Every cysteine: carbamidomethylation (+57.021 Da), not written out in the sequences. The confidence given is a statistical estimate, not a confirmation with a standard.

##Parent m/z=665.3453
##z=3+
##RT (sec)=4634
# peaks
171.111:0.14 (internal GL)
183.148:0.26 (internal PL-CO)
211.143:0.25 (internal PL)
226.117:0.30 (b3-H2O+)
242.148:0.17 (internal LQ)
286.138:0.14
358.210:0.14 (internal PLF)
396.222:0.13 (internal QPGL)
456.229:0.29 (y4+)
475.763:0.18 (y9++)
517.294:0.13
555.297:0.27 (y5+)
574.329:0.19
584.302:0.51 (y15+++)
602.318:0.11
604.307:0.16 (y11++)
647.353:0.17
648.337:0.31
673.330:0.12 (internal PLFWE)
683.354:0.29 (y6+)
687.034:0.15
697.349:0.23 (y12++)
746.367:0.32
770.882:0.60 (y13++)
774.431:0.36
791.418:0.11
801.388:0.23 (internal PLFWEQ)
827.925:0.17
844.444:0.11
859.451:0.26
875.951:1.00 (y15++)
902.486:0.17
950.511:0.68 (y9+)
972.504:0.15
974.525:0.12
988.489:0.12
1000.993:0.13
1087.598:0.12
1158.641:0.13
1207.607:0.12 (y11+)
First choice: GSVPLFWEQPGLQVGSHR
ID confidence: 90%
Other possibilities: nothing close
Formula: C91H136N26O25; Calculated monoisotopic mass: 1993.0170 Da; Precursor mass error: -1.5 ppm; Cleavages seen: 8 of 17; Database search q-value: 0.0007; Source protein: Synaptojanin-1 (SYNJ1, O43426); Residues: 251-268; Observed mass: 1993.014 Da; Order not shown by the fragments: G1-V3, P4-L5, E8-Q9, P10-L12, G15-R18

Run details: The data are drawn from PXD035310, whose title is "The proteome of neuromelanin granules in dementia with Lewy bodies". Taxon: Homo sapiens. Exploratory study of the proteome of neuromelanin granules and the surrounding substantia nigra tissue, isolated by laser microdissection from post-mortem brains of dementia with Lewy bodies cases and healthy controls. Global label-free data-dependent proteomics was validated by targeted parallel reaction monitoring. The protein sample was treated with trypsin for digestion. Acquisition details: instrument Orbitrap Fusion Lumos, fragmentation HCD.